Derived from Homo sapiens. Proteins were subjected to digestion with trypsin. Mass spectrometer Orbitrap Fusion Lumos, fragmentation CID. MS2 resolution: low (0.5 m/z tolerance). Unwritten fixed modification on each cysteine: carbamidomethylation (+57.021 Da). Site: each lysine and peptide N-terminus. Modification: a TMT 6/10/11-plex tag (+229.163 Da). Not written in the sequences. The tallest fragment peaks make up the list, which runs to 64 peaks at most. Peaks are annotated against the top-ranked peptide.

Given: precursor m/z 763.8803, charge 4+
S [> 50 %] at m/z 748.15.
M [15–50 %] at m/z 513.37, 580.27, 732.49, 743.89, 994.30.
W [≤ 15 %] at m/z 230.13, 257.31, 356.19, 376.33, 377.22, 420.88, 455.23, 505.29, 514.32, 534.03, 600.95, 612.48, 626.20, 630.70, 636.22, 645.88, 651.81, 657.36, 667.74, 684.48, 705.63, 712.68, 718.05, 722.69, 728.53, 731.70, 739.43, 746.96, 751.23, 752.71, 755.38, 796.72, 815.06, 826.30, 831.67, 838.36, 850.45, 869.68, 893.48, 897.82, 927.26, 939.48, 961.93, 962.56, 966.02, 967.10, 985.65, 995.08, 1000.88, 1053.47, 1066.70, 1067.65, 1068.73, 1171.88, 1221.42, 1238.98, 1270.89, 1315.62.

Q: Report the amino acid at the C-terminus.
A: Lysine [K].

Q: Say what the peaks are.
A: 376.33 y1 +K; 513.37 y2 +H; 257.31 y2²⁺; 612.48 y3 +V; 420.88 y5²⁺ +EV; 1066.70 y7 +PE; 534.03 y7²⁺; 712.68 y8²⁺ +K; 826.30 y10²⁺ +NL; 869.68 y11²⁺ +S; 580.27 y11³⁺; 927.26 y12²⁺ +D; 505.29 b2 +CD; 636.22 b3 +M; 751.23 b4 +D; 838.36 b5 +S; 939.48 b6 +T; 1053.47 b7 +N; 1315.62 b9 +M[+15.9949]D; 994.30 b13²⁺; 1171.88 b16²⁺ +PEE; 1221.42 b17²⁺ +V; 1270.89 b18²⁺ +V; 893.48 b19³⁺ +H; 377.22 y1 iso1; 514.32 y2 iso1; 1067.65 y7 iso1

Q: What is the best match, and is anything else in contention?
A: CDMDSTNM[+15.9949]DSNLKPEEVVHK
Match confidence: 0.99

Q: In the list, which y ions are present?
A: y1, y2, y3, y5, y7, y8, y10, y11 and y12.

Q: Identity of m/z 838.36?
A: The ion b5 accounts for m/z 838.36: the first 5 residues (CDMDS), charge 1+.